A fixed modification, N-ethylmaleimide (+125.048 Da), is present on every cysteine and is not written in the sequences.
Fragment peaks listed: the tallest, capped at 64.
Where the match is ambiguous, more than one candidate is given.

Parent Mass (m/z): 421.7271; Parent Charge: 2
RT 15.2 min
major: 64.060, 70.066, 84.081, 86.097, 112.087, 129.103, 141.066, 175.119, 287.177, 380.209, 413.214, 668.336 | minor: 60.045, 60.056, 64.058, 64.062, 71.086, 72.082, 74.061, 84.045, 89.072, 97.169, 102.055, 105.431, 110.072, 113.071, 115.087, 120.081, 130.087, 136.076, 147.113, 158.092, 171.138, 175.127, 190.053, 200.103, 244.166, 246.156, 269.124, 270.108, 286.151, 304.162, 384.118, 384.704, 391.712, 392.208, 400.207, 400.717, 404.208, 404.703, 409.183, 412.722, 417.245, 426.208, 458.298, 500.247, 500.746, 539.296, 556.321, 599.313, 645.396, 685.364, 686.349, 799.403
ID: (+26.02)-GGERIER
Certainty: possible
Close rivals: (+26.02)-GGERLER, possible
The I/L forms fit the peaks equally well.
Peak identities for the leading candidate:
* 84.045 = b1
* 86.097 = L/I immonium
* 102.055 = E immonium
* 112.087 = R-NH3 immonium
* 113.071 = a2
* 141.066 = b2
* 158.092 = y1-NH3
* 175.119 = y1
* 270.108 = b3
* 286.151 = y2-H2O
* 287.177 = y4²⁺
* 304.162 = y2
* 380.209 = y6²⁺
* 409.183 = b4-NH3
* 412.722 = p-H2O²⁺
* 413.214 = p-NH3²⁺
* 417.245 = y3
* 426.208 = b4
* 539.296 = b5
* 556.321 = y4-NH3
* 668.336 = b6
* 685.364 = y5-NH3

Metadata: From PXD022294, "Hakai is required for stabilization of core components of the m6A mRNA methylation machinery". Origin (species): Drosophila melanogaster. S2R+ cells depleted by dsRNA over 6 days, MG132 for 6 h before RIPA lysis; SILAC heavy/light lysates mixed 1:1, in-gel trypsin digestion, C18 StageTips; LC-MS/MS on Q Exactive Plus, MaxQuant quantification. The sample: strain: S2R+; material: cells; genotype: control knockdown (lacZ dsRNA). Protein cleavage by trypsin. Tandem mass spectra were obtained on Q Exactive Plus by means of HCD fragmentation.